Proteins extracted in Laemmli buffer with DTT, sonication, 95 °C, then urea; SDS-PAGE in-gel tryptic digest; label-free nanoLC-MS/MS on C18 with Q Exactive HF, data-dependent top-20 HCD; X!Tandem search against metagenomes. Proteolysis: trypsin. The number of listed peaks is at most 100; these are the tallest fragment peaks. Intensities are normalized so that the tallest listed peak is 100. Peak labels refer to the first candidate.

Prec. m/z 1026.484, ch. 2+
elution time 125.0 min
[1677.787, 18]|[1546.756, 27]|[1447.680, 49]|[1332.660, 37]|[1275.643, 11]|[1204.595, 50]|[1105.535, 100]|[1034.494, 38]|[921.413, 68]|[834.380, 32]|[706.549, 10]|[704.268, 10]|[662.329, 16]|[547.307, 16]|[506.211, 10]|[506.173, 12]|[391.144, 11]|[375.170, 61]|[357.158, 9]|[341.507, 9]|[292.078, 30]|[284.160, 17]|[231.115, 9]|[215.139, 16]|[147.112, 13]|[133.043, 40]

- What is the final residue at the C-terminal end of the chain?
  Lysine (K)

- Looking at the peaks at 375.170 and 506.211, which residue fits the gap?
  Gap 131.041: methionine (M), residue mass 131.040.

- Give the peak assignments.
  147.112 y1
547.307 y5
662.329 y6
834.380 y8
921.413 y9
1034.494 y10
1105.535 y11
1204.595 y12
1275.643 y13
1332.660 y14
1447.680 y15
1546.756 y16
1677.787 y17
215.139 b2
375.170 b3
506.211 b4
357.158 b3-H2O
231.115 int(MV)
292.078 int(C[+57.0215]M)
391.144 int(C[+57.0215]MV)
506.173 int(C[+57.0215]MVD)
133.043 imm(C(cam))

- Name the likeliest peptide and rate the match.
  #1 TLC[+57.0215]MVDGAVALSGDDTN[+0.9840]LAK (0.90)

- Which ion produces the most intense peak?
  The peak at m/z 1105.535 is the ion y11, which here means the last 11 residues (ALSGDDTNLAK), charge 1+.

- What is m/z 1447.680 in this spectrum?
  That peak, m/z 1447.680, is y15: the last 15 residues (DGAVALSGDDTNLAK), charge 1+.

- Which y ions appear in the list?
  y1, y5, y6, y8, y9, y10, y11, y12, y13, y14, y15, y16 and y17.

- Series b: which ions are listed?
  b2, b3 and b4.